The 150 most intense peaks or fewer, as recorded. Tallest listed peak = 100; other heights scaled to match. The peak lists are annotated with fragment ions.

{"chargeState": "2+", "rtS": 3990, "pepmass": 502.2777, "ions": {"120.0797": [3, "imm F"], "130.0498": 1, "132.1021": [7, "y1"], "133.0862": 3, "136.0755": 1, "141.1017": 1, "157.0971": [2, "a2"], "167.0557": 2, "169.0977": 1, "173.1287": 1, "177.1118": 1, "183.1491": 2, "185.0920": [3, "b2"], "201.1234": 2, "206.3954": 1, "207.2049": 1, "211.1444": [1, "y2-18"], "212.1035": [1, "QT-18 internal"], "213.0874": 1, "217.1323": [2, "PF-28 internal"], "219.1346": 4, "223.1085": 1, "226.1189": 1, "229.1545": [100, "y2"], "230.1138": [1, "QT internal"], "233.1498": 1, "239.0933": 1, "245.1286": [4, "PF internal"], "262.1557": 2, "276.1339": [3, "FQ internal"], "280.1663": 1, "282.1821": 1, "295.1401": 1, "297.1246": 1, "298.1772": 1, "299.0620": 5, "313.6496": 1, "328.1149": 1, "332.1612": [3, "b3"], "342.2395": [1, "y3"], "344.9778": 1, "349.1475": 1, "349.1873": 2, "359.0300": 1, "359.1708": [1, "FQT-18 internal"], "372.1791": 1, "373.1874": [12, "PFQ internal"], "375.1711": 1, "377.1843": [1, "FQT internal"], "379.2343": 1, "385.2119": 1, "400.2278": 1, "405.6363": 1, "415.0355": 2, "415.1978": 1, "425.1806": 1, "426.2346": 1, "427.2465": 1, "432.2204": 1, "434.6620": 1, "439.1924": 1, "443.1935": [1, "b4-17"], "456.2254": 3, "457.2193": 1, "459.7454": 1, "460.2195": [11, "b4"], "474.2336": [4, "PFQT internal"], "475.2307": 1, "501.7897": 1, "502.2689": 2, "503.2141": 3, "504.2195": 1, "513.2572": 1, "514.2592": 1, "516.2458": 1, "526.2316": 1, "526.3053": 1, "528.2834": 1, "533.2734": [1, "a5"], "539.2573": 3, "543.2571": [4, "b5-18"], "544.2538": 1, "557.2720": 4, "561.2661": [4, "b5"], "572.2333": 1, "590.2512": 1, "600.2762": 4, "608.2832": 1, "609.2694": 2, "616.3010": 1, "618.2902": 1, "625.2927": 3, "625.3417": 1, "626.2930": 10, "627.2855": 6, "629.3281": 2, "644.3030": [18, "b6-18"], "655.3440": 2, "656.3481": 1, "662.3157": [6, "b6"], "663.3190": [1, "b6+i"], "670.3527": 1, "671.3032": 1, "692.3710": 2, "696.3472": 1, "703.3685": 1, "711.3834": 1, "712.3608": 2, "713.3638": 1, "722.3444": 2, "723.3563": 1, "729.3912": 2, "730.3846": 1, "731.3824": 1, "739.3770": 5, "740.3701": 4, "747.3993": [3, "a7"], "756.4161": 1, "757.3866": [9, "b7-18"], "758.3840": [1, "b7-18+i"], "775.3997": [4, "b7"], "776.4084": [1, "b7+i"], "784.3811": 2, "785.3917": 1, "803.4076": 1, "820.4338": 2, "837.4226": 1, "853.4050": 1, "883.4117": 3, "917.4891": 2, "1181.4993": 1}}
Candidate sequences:
  SPFQTTIPL 0.99
Modified residues: none
Molecular formula: C47H74N10O14
Calculated mass: 1002.5386 Da
Precursor error: +2.2 ppm
Bond coverage: 7 of 8
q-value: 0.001
Taxon: Homo sapiens
Measured neutral mass: 1002.541 Da
Residues the ladder does not order: S1-P2

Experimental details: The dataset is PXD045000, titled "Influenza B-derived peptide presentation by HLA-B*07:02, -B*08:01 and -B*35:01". The material is from Homo sapiens. Sample conditions: strain: C1R.B*07:02; material: B-lymphoblastoid cells; genotype: transfected with HLA-B*07:02; treatment: uninfected; extract: HLA class I peptides immunopurified with W6/32 antibody; fraction: pool 4. The workflow contained no protease digestion step. Instrument for these spectra: Q Exactive.